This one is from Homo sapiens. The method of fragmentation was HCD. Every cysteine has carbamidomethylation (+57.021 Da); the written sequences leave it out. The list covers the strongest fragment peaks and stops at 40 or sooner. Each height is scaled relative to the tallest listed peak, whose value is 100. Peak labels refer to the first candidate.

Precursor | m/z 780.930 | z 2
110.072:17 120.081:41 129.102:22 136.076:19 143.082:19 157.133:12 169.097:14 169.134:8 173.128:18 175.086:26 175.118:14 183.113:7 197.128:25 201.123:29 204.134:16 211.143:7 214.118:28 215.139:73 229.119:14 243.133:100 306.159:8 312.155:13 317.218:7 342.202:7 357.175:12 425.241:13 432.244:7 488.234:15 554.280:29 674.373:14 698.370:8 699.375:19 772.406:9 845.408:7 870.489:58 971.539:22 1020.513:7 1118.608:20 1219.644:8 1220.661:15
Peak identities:
120.08	imm F
129.10	y(1)-H2O
169.13	internal-PV-CO
173.13	internal-VT-CO
183.11	internal-VT-H2O
197.13	internal-PV
201.12	internal-VT
204.13	y(2)
215.14	a(2)
229.12	internal-EV
243.13	b(2)
317.22	y(3)
342.20	b(3)
425.24	b(4)-H2O
432.24	y(4)
554.28	internal-PVIED
674.37	y(6)
772.41	parent-NH3^2
870.49	y(8)
971.54	y(9)
1118.61	y(10)
1219.64	y(11)
Ranked matches:
#1 LEVTFTPVIEDIGK	almost certain, 99%
Explained intensity: 68% | Protein: Vascular cell adhesion protein 1 (VCAM1, P19320) | Neutral mass: 1559.845 Da